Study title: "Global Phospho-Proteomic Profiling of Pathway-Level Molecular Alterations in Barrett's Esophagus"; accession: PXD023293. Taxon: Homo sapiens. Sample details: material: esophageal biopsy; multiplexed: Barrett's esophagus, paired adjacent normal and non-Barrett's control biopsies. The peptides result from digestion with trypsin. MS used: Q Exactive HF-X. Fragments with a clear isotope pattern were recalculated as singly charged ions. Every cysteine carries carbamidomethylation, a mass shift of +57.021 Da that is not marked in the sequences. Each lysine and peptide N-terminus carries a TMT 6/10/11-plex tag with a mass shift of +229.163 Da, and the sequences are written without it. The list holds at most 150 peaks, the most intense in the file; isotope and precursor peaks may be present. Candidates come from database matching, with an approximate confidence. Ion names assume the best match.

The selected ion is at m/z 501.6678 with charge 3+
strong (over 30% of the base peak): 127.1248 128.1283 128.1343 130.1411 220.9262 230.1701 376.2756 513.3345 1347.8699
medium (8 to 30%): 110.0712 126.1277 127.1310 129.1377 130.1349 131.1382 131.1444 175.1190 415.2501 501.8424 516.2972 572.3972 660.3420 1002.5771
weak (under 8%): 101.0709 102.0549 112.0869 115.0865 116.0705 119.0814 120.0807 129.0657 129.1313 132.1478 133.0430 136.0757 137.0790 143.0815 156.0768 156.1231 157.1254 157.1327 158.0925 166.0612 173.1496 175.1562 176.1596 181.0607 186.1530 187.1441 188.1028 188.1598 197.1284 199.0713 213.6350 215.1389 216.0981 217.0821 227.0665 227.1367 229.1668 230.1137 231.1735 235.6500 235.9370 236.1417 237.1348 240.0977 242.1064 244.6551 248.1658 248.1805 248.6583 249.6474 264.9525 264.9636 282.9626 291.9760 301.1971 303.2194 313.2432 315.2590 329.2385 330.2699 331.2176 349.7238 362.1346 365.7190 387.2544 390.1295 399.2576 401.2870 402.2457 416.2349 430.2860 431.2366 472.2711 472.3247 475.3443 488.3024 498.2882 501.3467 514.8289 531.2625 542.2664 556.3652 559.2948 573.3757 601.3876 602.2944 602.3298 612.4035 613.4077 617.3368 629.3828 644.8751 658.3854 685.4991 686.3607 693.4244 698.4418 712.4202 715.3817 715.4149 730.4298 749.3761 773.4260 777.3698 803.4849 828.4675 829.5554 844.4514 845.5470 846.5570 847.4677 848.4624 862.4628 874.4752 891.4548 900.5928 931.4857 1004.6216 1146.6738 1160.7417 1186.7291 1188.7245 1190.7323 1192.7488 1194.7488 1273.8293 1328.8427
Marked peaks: 376.2756: y1; 475.3443: y2; 803.4849: y5; 402.2457: y5^2; 1160.7417: y6; 829.5554: b3; 900.5928: b4; 514.8289: b5^2; 315.2590: a1; 101.0709: Q immonium; 102.0549: E immonium; 230.1701: whole tag; 126.1277: reporter; 127.1248: reporter; 127.1310: reporter; 128.1283: reporter; 128.1343: reporter; 129.1313: reporter; 129.1377: reporter; 130.1349: reporter; 130.1411: reporter; 131.1382: reporter; 131.1444: reporter; 132.1478: reporter M+1; 231.1735: whole tag M+1
Peptide call: IKEAQVK
Assignment confidence: 85%
Alternatives: nothing close
Formula: C60[13C]12H126N13[15N]3O17
Monoisotopic mass: 1501.9800 Da
Mass error: +1.0 ppm
Matched intensity: 47%
Cleavages seen: 6 of 6
Source protein: Ras-associated and pleckstrin homology domains-containing protein 1 (RAPH1, Q70E73)
Residues: 263-269
Neutral mass: 1501.982 Da
Residues the ladder does not order: none